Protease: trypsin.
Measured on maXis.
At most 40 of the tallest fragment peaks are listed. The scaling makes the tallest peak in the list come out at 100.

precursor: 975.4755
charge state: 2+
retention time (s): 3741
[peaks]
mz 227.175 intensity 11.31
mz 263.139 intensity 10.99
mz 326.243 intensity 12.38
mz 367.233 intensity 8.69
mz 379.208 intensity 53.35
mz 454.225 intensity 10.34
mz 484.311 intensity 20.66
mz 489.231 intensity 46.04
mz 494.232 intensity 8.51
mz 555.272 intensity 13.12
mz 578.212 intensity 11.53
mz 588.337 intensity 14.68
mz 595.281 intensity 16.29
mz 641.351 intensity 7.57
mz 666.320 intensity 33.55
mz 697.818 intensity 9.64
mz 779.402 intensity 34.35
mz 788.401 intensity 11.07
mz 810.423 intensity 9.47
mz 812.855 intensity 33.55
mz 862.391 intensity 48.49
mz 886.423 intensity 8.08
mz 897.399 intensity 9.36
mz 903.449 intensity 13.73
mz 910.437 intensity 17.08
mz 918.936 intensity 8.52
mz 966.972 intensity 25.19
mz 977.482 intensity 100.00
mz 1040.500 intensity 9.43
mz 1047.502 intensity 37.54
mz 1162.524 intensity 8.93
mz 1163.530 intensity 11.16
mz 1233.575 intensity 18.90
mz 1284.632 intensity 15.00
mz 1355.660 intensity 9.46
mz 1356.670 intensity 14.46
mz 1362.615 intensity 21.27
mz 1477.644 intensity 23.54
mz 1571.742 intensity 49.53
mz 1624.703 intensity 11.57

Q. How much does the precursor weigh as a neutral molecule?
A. Multiplying (m/z − 1.00728) by 2 gives a neutral mass of 1948.936 Da.

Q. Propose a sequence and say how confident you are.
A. ILVFDEADHMLATDGFR [0.99]

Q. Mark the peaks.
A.
- 227.175: b2
- 326.243: b3
- 379.208: y3
- 494.232: y4
- 588.337: b5
- 595.281: y5
- 666.320: y6
- 779.402: y7
- 812.855: y14^2
- 862.391: y15^2
- 903.449: b8
- 910.437: y8
- 918.936: y16^2
- 966.972: precursor-17^2
- 1040.500: b9
- 1047.502: y9
- 1162.524: y10
- 1163.530: y10+i
- 1233.575: y11
- 1284.632: b11
- 1355.660: b12
- 1356.670: b12+i
- 1362.615: y12
- 1477.644: y13
- 1571.742: b14
- 1624.703: y14

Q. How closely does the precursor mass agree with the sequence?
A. Since the calculated m/z is 975.4749, the error works out to +0.6 ppm.

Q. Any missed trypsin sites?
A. None.

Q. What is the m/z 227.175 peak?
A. At m/z 227.175 the ion is b2, which denotes the first 2 residues (IL), charge 1+.